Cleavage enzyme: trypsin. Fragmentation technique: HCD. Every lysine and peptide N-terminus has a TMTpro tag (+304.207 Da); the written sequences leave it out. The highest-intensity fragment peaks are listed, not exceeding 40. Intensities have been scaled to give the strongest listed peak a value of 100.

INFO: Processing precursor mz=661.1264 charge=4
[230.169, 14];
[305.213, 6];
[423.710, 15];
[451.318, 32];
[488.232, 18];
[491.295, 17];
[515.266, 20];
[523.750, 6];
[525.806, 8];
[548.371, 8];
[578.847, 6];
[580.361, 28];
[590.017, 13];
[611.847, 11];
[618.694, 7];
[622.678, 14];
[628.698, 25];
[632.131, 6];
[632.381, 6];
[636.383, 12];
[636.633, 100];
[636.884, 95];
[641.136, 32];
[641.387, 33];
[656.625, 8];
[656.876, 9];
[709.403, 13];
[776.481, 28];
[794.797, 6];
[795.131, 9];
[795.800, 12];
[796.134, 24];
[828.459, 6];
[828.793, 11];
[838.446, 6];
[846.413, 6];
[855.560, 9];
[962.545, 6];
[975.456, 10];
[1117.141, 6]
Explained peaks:
- 451.32: y1+ +K
- 580.36: y2+ +E
- 776.48: y4+ +PV
- 962.55: y6+ +GE
- 491.30: b3++ +KED
- 622.68: b8+++
- 525.81: b4-H3PO4++
- 636.63: precursor-H3PO4++++
- 656.63: precursor-H2O++++
- 656.88: precursor-NH3++++
- 305.21: cleaved tag
- 636.88: precursor-H3PO4++++ iso1
Plausible peptides:
1. KEDS[+79.9663]VKGEPVEK - 98%
Molecular formula: C89[13C]28H198N19[15N]8O37P
Theoretical neutral mass: 2640.4882 Da
Explained intensity: 50%
Cleavages seen: 5 of 11
Precursor neutral mass: 2640.476 Da
Residues the ladder does not order: K1-D3, S4-K6, G7-E8, P9-V10